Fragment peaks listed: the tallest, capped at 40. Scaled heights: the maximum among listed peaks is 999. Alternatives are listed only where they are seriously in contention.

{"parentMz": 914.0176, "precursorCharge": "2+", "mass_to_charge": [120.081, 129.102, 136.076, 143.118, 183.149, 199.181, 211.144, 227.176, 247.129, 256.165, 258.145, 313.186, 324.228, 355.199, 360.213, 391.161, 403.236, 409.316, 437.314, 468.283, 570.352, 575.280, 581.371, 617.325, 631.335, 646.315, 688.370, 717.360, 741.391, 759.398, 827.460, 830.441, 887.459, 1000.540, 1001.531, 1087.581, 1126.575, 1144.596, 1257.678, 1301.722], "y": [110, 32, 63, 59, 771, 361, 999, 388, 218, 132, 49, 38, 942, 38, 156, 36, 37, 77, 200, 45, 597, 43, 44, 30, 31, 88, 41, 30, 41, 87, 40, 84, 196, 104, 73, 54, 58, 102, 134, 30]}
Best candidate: AALFDQLAGISGIPILLD (near certain)
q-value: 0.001 | Protein: NAD-dependent malic enzyme 1 (mleA, P54572) | Taxon: Bacillus subtilis | Measured neutral mass: 1826.021 Da | Order taken from the database: A1-L3, D5-Q6, P14-I15, L17-D18
Peak assignments:
324.228 → internal IPI
570.352 → y5
247.129 → y2
437.314 → internal IPIL
887.459 → b9
360.213 → y3
1257.678 → b13
256.165 → b3
120.081 → imm(F)
1000.540 → b10
1144.596 → b12
646.315 → b6
759.398 → b7
830.441 → b8
1126.575 → b12-H2O
1087.581 → b11
258.145 → internal GIS
741.391 → b7-H2O
355.199 → internal SGIP
313.186 → internal QLA
403.236 → b4
391.161 → internal FDQ

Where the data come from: The biological material was derived from Bacillus subtilis subsp. subtilis str. 168. Experimental condition: strain: 168. Enzymatic digestion was performed using trypsin. The mass spectrometer was Q Exactive.